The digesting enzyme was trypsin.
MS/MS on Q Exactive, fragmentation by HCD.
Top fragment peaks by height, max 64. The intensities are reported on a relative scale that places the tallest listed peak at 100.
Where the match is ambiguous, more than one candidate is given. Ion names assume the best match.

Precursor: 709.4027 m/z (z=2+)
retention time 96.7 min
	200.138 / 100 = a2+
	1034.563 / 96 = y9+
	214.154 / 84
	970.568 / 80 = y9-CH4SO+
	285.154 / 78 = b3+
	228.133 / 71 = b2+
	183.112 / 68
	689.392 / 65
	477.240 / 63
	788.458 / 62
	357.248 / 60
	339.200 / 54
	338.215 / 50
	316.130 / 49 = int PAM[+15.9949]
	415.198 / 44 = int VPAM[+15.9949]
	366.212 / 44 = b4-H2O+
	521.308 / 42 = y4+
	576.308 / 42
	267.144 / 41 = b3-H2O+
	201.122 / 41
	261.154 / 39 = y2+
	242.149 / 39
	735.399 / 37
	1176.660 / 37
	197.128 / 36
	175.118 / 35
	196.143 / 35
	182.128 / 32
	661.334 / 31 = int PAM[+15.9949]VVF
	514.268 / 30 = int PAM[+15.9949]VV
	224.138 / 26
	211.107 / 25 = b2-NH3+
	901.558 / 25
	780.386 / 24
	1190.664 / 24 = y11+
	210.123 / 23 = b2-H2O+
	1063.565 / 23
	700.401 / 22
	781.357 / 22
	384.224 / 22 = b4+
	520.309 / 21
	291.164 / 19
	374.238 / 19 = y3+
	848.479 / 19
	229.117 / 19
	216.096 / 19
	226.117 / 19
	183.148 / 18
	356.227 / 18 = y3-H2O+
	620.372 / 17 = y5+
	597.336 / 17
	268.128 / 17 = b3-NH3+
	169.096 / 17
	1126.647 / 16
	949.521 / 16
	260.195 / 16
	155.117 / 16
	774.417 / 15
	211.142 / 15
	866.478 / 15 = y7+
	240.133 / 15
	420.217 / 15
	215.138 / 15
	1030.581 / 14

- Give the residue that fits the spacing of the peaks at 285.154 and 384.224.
  The residue mass of valine (V) is 99.068, which matches the gap of 99.070.

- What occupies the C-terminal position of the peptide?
  Lysine, symbol K.

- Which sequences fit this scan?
  1. QVGVPAM[+15.9949]VVFLNK [90%]